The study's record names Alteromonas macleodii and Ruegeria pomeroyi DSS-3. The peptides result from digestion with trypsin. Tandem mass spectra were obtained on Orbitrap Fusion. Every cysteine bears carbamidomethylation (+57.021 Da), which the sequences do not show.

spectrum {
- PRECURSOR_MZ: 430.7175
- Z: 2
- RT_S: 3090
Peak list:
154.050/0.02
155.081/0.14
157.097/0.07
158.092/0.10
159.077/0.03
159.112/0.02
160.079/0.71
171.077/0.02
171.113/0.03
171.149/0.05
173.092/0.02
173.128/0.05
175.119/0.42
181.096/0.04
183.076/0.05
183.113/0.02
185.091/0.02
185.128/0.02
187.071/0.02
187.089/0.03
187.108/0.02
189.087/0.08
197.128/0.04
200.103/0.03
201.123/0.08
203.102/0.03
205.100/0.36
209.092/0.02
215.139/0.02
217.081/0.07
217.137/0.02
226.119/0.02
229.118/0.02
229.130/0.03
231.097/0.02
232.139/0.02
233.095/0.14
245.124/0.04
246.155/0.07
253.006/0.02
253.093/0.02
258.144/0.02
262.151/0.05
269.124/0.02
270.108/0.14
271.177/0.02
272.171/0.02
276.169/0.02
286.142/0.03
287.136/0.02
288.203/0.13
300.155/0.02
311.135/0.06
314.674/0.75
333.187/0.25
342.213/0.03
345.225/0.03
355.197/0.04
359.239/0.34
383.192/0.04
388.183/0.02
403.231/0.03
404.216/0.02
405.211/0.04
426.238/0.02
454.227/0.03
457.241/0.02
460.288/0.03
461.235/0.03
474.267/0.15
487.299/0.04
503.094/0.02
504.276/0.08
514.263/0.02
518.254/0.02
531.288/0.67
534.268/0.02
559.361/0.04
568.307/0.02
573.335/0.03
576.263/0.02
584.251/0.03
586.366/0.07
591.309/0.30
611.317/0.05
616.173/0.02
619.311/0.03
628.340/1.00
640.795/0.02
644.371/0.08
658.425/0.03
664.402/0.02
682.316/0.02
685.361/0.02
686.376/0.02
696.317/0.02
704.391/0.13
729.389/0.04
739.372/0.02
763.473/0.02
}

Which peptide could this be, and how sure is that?
MTPGDLAR
ID confidence: 0.99

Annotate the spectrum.
y1 (175.12), y2 (246.16), y3 (359.24), y4 (474.27), y5 (531.29), y6 (628.34), y6(2+) (314.67), y7 (729.39), b2 (233.10), y1-17 (158.09), y2-17 (229.13), y3-17 (342.21), y4-17 (457.24), y5-17 (514.26), y6-17 (611.32), a2 (205.10), int. PG (155.08), int. LA (185.13), int. DL-28 (201.12), int. DL (229.12), int. PGD (270.11), int. DLA (300.16), int. PGDL (383.19), int. PGDLA (454.23)
Probable co-eluting peptide: GVISVTER, charge 2, m/z 430.74; its peaks: b2 (157.10), y3 (405.21), y4 (504.28), y5 (591.31), y6 (704.39)